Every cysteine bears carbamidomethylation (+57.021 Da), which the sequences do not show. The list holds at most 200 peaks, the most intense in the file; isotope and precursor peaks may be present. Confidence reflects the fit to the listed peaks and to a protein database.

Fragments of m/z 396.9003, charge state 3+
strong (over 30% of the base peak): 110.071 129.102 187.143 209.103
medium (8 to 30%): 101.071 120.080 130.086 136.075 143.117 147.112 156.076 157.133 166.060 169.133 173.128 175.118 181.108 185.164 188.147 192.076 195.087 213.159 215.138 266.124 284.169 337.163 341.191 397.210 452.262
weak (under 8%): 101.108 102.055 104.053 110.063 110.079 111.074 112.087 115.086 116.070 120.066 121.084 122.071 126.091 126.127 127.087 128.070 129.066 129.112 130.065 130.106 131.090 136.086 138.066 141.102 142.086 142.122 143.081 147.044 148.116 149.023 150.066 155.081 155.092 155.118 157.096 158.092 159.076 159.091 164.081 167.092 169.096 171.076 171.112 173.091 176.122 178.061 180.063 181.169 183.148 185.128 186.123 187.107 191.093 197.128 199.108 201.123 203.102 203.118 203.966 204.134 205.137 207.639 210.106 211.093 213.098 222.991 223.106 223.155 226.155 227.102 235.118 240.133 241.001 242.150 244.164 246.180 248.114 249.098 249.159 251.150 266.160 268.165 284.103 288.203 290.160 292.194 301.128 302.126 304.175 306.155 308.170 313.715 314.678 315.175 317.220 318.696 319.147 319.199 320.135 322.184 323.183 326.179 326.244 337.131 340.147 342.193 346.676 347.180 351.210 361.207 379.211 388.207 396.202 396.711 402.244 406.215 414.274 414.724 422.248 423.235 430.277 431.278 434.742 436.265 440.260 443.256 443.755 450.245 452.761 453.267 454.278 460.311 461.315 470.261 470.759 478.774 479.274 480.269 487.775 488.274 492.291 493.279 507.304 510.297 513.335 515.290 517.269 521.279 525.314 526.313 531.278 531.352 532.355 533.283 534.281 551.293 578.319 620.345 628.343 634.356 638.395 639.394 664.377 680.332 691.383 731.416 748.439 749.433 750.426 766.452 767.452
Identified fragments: 101.071 is imm(Q), 101.108 is imm(K), 110.071 is imm(H), 111.074 is imm(H) iso1, 129.102 is y1-H2O, 130.086 is y1-NH3, 131.090 is y1-NH3 iso1, 147.112 is y1, 148.116 is y1 iso1, 187.143 is a2, 188.147 is a2 iso1, 197.128 is b2-H2O, 203.118 is b4-H2O++, 215.138 is b2, 242.150 is internal ALG, 266.160 is y2-H2O, 268.165 is b3-H2O, 284.169 is y2, 308.170 is internal LGH, 322.184 is internal LAH, 323.183 is y3-H2O, 337.163 is internal AHQ, 341.191 is y3, 342.193 is y3 iso1, 423.235 is b4, 436.265 is y4-H2O, 450.245 is internal LAHQ, 452.262 is y8++, 452.761 is y8++ iso1, 453.267 is y8++ iso2, 454.278 is y4, 479.274 is y9-NH3++, 487.775 is y9++, 488.274 is y9++ iso1, 525.314 is y5, 526.313 is y5 iso1, 533.283 is b5-H2O, 534.281 is b5-H2O iso1, 551.293 is b5, 638.395 is y6, 639.394 is y6 iso1, 664.377 is b6, 749.433 is y7-NH3, 766.452 is y7, 767.452 is y7 iso1
Candidate sequences:
- TLAHQLALGHK, probability 99%
PTMs: none
Bonds covered: 9 of 10
Protein match: 27S pre-rRNA (Guanosine2922-2'-O)-methyltransferase (DASC09_059680, A0AAV5QV00)
Location: 657-667
Precursor neutral mass: 1187.679 Da
Specificity: one end was not made by the enzyme
Stretches of unproven order: T1-L2

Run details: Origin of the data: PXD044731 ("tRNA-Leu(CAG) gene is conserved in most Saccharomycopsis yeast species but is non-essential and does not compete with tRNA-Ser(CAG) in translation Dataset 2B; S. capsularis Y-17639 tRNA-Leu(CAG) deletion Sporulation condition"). Source species: Saccharomycopsis capsularis. The study asks whether the conserved tRNA-Leu(CAG) gene in Saccharomycopsis yeasts, which translate CUG as serine, contributes to translation, particularly during sporulation. This dataset covers a tRNA-Leu(CAG) deletion strain of S. capsularis grown under sporulation conditions, analysed by shotgun proteomics to check how CUG codons are translated. Sample conditions: strain: NRRL Y-17639; genotype: tRNA-Leu(CAG) deletion; material: cells; treatment: sporulation condition; medium: YM agar; time: 24 days at 25 °C. Proteolytic enzyme: trypsin. The fragmentation method was HCD, and the measurements were made on Q Exactive.